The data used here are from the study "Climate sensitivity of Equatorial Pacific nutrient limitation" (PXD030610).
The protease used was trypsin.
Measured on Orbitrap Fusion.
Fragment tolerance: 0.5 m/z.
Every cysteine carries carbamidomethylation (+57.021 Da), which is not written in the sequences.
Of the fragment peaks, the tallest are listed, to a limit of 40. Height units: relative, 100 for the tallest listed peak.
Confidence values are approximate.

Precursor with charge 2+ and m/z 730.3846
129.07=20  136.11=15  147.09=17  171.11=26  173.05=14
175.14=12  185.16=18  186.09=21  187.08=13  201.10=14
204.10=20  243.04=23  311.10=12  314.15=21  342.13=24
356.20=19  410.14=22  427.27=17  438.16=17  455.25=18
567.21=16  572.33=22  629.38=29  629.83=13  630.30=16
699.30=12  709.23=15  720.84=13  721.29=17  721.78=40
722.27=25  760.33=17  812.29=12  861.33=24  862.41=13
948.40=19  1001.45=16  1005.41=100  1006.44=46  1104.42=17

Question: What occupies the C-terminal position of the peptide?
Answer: K (lysine).

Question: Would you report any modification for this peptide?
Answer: No, nothing to report.

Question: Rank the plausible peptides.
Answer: IGANVGSTMGPTGLGK
Reliability: secure, 99%
Alternatives: none close

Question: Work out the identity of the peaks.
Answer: y1-H2O at 129.07, y1 at 147.09, b2 at 171.11, y2-H2O at 186.09, y2 at 204.10, b4 at 356.20, a5 at 427.27, b5-NH3 at 438.16, b5 at 455.25, y6 at 572.33, y7 at 629.38, parent-H2O(2+) at 721.78, y8 at 760.33, y9 at 861.33, y9 isotope at 862.41, y10 at 948.40, y11 at 1005.41, y11 isotope at 1006.44, y12 at 1104.42